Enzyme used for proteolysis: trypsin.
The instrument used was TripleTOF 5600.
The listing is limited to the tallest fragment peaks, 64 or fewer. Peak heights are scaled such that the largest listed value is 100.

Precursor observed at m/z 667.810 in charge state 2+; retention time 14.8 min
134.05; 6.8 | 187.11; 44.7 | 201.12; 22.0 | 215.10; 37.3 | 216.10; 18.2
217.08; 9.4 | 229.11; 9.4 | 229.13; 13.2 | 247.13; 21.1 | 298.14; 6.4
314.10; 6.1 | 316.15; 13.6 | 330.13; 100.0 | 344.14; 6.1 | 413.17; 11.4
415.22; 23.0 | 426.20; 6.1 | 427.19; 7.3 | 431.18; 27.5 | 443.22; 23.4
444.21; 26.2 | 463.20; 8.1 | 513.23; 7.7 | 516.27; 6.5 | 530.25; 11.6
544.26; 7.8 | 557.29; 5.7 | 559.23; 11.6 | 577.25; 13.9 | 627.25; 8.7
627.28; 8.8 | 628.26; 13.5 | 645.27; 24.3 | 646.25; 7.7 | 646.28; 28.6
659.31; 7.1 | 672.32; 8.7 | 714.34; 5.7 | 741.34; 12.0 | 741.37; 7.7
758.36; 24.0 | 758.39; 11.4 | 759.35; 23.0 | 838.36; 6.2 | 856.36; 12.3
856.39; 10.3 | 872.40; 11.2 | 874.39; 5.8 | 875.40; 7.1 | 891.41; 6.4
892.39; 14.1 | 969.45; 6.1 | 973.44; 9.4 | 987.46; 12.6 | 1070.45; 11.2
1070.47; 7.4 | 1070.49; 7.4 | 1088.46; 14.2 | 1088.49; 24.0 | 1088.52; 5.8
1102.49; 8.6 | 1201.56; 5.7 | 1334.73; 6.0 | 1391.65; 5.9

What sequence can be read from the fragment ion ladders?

Given a precursor m/z of 667.810 and a charge of 2+, the neutral mass equals 1333.605 Da.

y series | from C-terminus | start H2O + H+ (19.018):
y1 134.05: +115.03 = D
y2 247.13: +113.08 = L/I
y4 463.20: +216.07 = a gap, perhaps D + T, or E + S
y5 577.25: +114.05 = N
y 892.39: +315.14 = a gap, perhaps E + W
What remains between the final y ion and the whole peptide (MH+)? 442.22 = a gap, not read here

b ions, from the N-terminus, starting at a proton (1.007):
b2 215.10: +214.09 = a gap, perhaps D + V
b3 330.13: +115.03 = D
b4 443.22: +113.09 = L/I
b5 530.25: +87.03 = S
b6 645.27: +115.02 = D
b7 758.36: +113.09 = L/I
b8 872.40: +114.04 = N
b9 973.44: +101.04 = T
b10 1088.46: +115.02 = D
b11 1201.56: +113.10 = L/I
Remainder from the last b ion to MH+ minus water: 115.04 = D

Combined: <214.09>DLSDLNTDLD. These steps give only the mass of each gap. Any L could be I.

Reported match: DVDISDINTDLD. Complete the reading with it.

Gap 214.09 -> DV (214.095)
Total: 1333.589 Da calculated, 1333.605 Da from the precursor.

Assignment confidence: 99%
Interpreted peaks: 134.05 y1 | 187.11 a2 | 201.12 int(IS) | 215.10 b2 | 216.10 int(NT) | 217.08 int(TD) | 229.11 y2-H2O | 247.13 y2 | 298.14 int(DIS-H2O) | 316.15 int(DIS) | 330.13 b3 | 344.14 y3-H2O | 415.22 a4 | 431.18 int(DISD) | 443.22 b4 | 444.21 int(DINT) | 463.20 y4 | 530.25 b5 | 577.25 y5 | 645.27 b6 | 672.32 y6-H2O | 758.36 b7 | 872.40 b8 | 874.39 y8-H2O | 892.39 y8 | 973.44 b9 | 987.46 y9-H2O | 1070.47 b10-H2O | 1088.46 b10 | 1102.49 y10-H2O | 1201.56 b11